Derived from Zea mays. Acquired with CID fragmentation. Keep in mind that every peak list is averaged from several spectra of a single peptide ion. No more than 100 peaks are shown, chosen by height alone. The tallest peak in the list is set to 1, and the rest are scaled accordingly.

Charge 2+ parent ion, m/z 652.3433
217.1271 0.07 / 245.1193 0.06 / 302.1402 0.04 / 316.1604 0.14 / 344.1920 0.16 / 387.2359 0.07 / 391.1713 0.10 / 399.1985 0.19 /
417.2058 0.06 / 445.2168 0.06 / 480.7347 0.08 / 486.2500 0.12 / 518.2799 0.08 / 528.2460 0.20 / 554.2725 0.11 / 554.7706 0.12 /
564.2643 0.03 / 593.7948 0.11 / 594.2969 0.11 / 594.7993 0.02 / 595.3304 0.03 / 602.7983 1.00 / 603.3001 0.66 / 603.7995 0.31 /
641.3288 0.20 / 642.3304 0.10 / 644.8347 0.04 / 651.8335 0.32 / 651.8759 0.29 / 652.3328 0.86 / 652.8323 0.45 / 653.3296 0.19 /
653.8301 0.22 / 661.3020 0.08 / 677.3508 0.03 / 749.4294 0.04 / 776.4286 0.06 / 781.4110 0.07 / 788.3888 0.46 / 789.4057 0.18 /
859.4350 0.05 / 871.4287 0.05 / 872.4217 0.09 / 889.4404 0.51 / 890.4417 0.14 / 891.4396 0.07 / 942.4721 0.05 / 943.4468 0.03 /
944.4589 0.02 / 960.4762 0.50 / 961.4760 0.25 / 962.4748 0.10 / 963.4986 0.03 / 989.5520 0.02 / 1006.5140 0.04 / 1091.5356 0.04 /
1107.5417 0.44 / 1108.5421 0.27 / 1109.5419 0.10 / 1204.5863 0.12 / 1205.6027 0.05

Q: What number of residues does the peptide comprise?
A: The peptide has 11 residues.

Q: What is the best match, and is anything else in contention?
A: VPFATFLEHSR
Estimated confidence: almost certain, 99%
Runners-up: nothing close

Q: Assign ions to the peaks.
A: {"245.1193": "y_2-NH3", "316.1604": "internal-PFA", "344.1920": "b_3", "399.1985": "y_3", "417.2058": "internal-PFAT", "445.2168": "y_7^2", "480.7347": "y_8^2", "528.2460": "y_4", "554.2725": "y_9^2", "554.7706": "y_9^2+i", "564.2643": "internal-PFATF", "593.7948": "y_10-H2O^2", "594.2969": "y_10-NH3^2", "594.7993": "y_10-NH3^2+i", "602.7983": "y_10^2", "603.3001": "y_10^2+i", "603.7995": "y_10^2+2i", "641.3288": "y_5", "642.3304": "y_5+i", "652.3328": "parent^2", "652.8323": "parent^2+i", "653.3296": "parent^2+2i", "653.8301": "parent^2+3i", "677.3508": "internal-PFATFL", "776.4286": "b_7", "788.3888": "y_6", "789.4057": "y_6+i", "871.4287": "y_7-H2O", "872.4217": "y_7-NH3", "889.4404": "y_7", "890.4417": "y_7+i", "891.4396": "y_7+2i", "942.4721": "y_8-H2O", "943.4468": "y_8-NH3", "944.4589": "y_8-NH3+i", "960.4762": "y_8", "961.4760": "y_8+i", "962.4748": "y_8+2i", "1107.5417": "y_9", "1108.5421": "y_9+i", "1109.5419": "y_9+2i", "1204.5863": "y_10", "1205.6027": "y_10+i"}

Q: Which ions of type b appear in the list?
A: b3 and b7.

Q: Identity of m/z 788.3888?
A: The annotation at m/z 788.3888 is y_6, which stands for the last 6 residues (FLEHSR), charge 1+.